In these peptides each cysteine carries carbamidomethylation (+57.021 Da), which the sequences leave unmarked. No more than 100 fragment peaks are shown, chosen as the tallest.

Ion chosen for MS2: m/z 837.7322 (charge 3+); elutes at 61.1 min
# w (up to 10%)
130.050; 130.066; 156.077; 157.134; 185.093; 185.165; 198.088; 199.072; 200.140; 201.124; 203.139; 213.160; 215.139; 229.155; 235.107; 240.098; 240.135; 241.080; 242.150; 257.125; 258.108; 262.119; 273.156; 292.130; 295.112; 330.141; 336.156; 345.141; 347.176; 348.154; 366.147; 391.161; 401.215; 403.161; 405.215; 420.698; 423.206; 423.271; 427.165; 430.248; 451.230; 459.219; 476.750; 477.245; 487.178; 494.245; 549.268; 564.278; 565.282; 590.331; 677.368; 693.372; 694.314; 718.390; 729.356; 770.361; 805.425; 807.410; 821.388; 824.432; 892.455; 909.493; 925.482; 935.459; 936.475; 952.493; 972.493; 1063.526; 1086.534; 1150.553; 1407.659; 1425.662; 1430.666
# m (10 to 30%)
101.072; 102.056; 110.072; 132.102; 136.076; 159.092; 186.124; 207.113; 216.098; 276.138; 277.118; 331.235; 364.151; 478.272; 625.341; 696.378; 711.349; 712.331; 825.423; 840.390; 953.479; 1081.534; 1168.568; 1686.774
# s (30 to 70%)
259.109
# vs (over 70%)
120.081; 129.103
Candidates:
  (+42.01)-SFSGKYQLQSQENFEAFM(+15.99)KAI (almost certain, 99%)
Modifications: acetylation on the N-terminus and oxidation on M18; Molecular formula: C113H167N27O36S; Intensity explained: 68%; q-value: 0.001; Order not fixed by the main ion series: G4-K5, Q11-E12
Peak assignments:
ion	m/z
imm(Q)	101.072
a1	102.056
imm(F)	120.081
b1	130.050
y1	132.102
imm(Y)	136.076
internal-GK	186.124
internal-QS-H2O	198.088
internal-KA	200.140
y2	203.139
internal-FS-CO	207.113
internal-QS	216.098
internal-FS	235.107
internal-QE-H2O	240.098
internal-QL	242.150
internal-QE	258.108
b2-H2O	259.109
internal-NF	262.119
internal-SGK	273.156
internal-M(+15.99)K	276.138
b2	277.118
internal-YQ	292.130
internal-FM(+15.99)	295.112
y3	331.235
a3	336.156
internal-SQE	345.141
internal-M(+15.99)KA	347.176
b6-NH3++	348.154
b3	364.151
internal-AFM(+15.99)	366.147
internal-ENF	391.161
b4-H2O	403.161
internal-YQL	405.215
b7++	420.698
internal-FM(+15.99)K	423.206
b8++	477.245
y4	478.272
internal-AFM(+15.99)K	494.245
b5	549.268
y5	625.341
b6-H2O	694.314
y6	696.378
b6	712.331
b13++	770.361
y7-H2O	807.410
y7	825.423
b7	840.390
a8	925.482
b8-H2O	935.459
b8	953.479
y8	972.493
b9-H2O	1063.526
b9	1081.534
y9	1086.534
b10-H2O	1150.553
b10	1168.568
b12-H2O	1407.659
b12	1425.662
y12	1430.666
b14	1686.774

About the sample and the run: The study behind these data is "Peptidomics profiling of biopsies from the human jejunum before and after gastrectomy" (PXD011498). Sample origin: Homo sapiens. Conditions of this sample: material: jejunum biopsy tissue; extract: peptides, guanidine HCl homogenate, acetonitrile precipitation, HLB solid phase extraction, reduced and alkylated. Which protease was used? None; the peptides were measured undigested. Measured on Q Exactive.